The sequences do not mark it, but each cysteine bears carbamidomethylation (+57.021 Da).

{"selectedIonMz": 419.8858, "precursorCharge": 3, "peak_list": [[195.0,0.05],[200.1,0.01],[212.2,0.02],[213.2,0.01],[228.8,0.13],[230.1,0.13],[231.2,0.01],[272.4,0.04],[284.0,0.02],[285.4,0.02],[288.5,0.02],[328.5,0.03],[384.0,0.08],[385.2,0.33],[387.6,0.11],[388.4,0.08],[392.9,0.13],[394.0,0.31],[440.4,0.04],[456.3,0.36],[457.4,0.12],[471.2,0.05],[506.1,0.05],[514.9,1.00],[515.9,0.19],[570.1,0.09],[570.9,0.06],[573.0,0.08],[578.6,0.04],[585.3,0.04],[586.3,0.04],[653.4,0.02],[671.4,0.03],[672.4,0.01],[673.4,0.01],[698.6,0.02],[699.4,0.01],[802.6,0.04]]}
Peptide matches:
* TQSDKLEPSPR - 99%
Mass error: -0.4 ppm | Stretches of unproven order: T1-Q2, D4-L6, P8-R11
What each peak is: y(4)++ (228.8); b(2) (230.1); b(7)-H2O++ (392.9); y(4) (456.3); y(4) 13C (457.4); y(8)++ (471.2); y(9)++ (514.9); y(10)-H2O++ (570.1); y(5) (585.3); b(6) (673.4)

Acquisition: The sample was taken from Mus musculus. Sample details: material: testis; treatment: anti-ASB1 immunoprecipitation; extract: immunoprecipitate, in-gel tryptic digest. Proteins were proteolysed with trypsin. The mass spectrometer used for acquisition was LTQ Orbitrap Velos. Fragment masses are of low resolution, good to about 0.5 m/z.